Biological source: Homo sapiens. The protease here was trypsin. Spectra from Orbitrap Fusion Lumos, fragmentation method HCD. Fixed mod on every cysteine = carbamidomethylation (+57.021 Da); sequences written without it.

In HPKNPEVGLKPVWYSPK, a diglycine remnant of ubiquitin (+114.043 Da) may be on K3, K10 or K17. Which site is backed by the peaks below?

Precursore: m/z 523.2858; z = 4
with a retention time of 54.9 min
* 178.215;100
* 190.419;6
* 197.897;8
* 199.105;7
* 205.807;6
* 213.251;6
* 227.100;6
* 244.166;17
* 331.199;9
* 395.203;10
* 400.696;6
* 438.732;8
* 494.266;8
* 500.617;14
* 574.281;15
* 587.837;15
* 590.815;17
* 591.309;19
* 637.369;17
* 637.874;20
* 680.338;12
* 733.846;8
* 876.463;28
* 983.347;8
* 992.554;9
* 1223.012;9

Position of the modification: K3. Written out: HPK[+114.0429]NPEVGLKPVWYSPK. ion(s): y10²⁺ at 587.837, b4 at 591.309 and y11²⁺ at 637.369 | fits: K3 | does not fit: K10. Localization to K3 is in line with y2 at 244.166, b4 at 591.309 and y7 at 876.463; localization to K17 is not.

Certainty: high
Annotation: y2 (244.166), y3 (331.199), b6-NH3²⁺ (400.696), y7²⁺ (438.732), y4 (494.266), y13³⁺ (500.617), b4-NH3 (574.281), y10²⁺ (587.837), b4 (591.309), y11²⁺ (637.369), y11²⁺ isotope (637.874), y5 (680.338), y7 (876.463)